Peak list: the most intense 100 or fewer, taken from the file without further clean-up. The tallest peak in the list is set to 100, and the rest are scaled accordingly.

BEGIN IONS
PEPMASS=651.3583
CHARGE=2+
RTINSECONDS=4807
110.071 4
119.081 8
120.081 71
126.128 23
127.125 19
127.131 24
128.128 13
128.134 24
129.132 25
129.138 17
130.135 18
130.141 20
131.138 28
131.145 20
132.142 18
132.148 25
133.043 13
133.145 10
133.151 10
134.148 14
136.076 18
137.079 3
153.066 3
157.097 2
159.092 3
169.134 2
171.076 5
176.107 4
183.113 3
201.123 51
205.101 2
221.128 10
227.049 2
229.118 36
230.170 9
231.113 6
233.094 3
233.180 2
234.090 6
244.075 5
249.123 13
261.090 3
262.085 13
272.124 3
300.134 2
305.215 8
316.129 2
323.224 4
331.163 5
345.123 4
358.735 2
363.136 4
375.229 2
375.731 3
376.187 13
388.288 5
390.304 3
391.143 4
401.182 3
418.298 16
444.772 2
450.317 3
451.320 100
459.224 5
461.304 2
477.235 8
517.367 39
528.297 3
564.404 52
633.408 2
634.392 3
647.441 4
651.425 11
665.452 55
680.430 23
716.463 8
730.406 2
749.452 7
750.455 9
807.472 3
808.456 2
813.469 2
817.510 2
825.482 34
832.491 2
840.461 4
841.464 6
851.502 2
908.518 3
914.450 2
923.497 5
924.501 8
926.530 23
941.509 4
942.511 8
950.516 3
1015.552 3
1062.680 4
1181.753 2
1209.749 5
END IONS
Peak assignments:
451.320: y1
564.404: y2
665.452: y3
825.482: y4
926.530: y5
229.118: b2
376.187: b3
477.235: b4
647.441: y3-H2O
807.472: y4-H2O
808.456: y4-NH3
908.518: y5-H2O
528.297: y6-H2O 2+
459.224: b4-H2O
201.123: a2
221.128: internal-FT-CO
231.113: internal-FT-H2O
234.090: internal-TC(cam)-CO
244.075: internal-TC(cam)-H2O
249.123: internal-FT
262.085: internal-TC(cam)
345.123: internal-TC(cam)T-H2O
363.136: internal-TC(cam)T
120.081: imm F
133.043: imm C(cam)
305.215: cleaved tag
126.128: reporter ion
127.125: reporter ion
127.131: reporter ion
128.128: reporter ion
128.134: reporter ion
129.132: reporter ion
129.138: reporter ion
130.135: reporter ion
130.141: reporter ion
131.138: reporter ion
131.145: reporter ion
132.142: reporter ion
132.148: reporter ion
133.145: reporter ion
133.151: reporter ion
134.148: reporter ion
Putative IDs:
1) DLFTC(cam)TIK(tmtpro) (confidence 99%)
Elemental formula: C52[13C]7H97N11[15N]2O17S; Calculated mass: 1300.7022 Da; Precursor error: -0.1 ppm; Explained intensity: 74%; Bond coverage: 6 of 7; Measured neutral mass: 1300.702 Da

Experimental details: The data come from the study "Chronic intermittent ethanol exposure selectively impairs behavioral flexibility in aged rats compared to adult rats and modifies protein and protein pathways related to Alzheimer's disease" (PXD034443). Source organism: Rattus norvegicus. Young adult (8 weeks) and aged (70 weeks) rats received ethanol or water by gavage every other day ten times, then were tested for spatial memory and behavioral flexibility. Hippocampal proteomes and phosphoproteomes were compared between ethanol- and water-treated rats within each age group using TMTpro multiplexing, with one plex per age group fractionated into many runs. Recorded for this sample: material: hippocampus; time: young adult (8 weeks old at start); tmt mix: ethanol gavage and water gavage rats; fraction: 1. Proteins were digested with trypsin. Acquisition was done on Q Exactive HF.